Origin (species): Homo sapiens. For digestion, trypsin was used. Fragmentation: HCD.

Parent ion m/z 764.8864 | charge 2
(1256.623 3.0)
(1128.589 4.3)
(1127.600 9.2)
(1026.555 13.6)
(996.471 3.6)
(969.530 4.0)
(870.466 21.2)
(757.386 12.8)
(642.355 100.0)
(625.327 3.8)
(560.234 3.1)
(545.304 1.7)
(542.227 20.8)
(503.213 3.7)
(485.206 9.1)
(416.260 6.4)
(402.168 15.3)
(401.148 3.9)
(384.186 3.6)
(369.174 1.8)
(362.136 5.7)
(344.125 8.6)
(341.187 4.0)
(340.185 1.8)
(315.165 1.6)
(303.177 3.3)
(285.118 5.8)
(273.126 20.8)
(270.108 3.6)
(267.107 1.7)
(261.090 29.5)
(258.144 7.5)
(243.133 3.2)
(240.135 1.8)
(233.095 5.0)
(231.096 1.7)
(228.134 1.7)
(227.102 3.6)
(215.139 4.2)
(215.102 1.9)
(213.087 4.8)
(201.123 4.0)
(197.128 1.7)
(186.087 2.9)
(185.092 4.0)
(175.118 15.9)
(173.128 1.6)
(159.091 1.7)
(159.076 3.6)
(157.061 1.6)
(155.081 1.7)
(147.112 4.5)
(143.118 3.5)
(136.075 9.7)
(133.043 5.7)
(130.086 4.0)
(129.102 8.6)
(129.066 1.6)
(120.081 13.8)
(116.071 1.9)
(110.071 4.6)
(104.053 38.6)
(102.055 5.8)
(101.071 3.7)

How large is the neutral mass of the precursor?
From (m/z − 1.00728) × 2 we get 1527.758 Da.

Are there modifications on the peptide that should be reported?
Yes, report acetylation on the N-terminus.

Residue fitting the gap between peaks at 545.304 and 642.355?
Between the peaks lies a gap of 97.051, matching proline (P), for which the residue mass is 97.053.

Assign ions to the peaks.
175.12 y(1) +R, 303.18 y(2) +Q, 416.26 y(3) +I, 545.30 y(4) +E, 642.36 y(5) +P, 757.39 y(6) +D, 870.47 y(7) +I, 969.53 y(8) +V, 1026.56 y(9) +G, 1127.60 y(10) +T, 273.13 b(2) +[+42.0106]-VM, 402.17 b(3) +E, 503.21 b(4) +T, 560.23 b(5) +G, 625.33 y(5)-NH3, 485.21 b(4)-H2O, 542.23 b(5)-H2O, 159.08 int. TG, 185.09 int. DP-CO, 213.09 int. DP, 215.14 int. EI-CO, 227.10 int. PE, 231.10 int. ET, 233.10 int. ME-CO, 240.14 int. TGV-H2O, 243.13 int. EI, 258.14 int. TGV, 261.09 int. ME, 340.19 int. PEI, 344.13 int. MET-H2O, 362.14 int. MET, 101.07 imm(Q), 102.06 imm(E), 104.05 imm(M)

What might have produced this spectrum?
#1 [+42.0106]-VMETGVIDPEIQR, confident, 99%